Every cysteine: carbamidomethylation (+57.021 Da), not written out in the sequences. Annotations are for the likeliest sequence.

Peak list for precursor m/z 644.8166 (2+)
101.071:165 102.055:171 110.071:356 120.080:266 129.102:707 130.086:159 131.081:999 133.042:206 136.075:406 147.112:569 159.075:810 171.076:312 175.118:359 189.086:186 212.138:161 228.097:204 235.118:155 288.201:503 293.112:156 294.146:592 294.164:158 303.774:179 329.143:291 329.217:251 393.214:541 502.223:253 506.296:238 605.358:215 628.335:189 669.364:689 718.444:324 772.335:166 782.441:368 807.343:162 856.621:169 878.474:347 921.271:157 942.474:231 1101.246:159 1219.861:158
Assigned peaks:
mz,ion
131.081,a2
159.075,b2
129.102,y1-H2O
669.364,y5
294.146,y2
147.112,y1
393.214,y3
136.075,immonium Y
782.441,y6
878.474,y7-CH4SO
718.444,y6-CH4SO
171.076,ST-H2O internal
329.143,b4-H2O
329.217,y3-CH4SO
506.296,y4
942.474,y7
605.358,y5-CH4SO
133.042,immonium C(cam)
228.097,b3-H2O
189.086,ST internal
130.086,y1-NH3
Candidate peptides: {"SASTCIYLVM[+15.9949]K": "firm"}
Modified residues: oxidation on M10
Chemical formula: C55H93N13O18S2
Monoisotopic mass: 1287.6203 Da
Mass error: -1.3 ppm
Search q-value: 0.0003
Protein match: Uncharacterized protein LOC116298724 (LOC116298724, A0A6P8IBY6)
Order taken from the database: S1-A2, S3-T4

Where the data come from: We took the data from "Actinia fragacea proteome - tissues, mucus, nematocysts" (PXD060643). The sample analysed here came from Actinia fragacea. Recorded for this sample: extract: SDT buffer protein extract, trypsin digest. Digestion: trypsin. Mass spectrometer used: Q Exactive HF.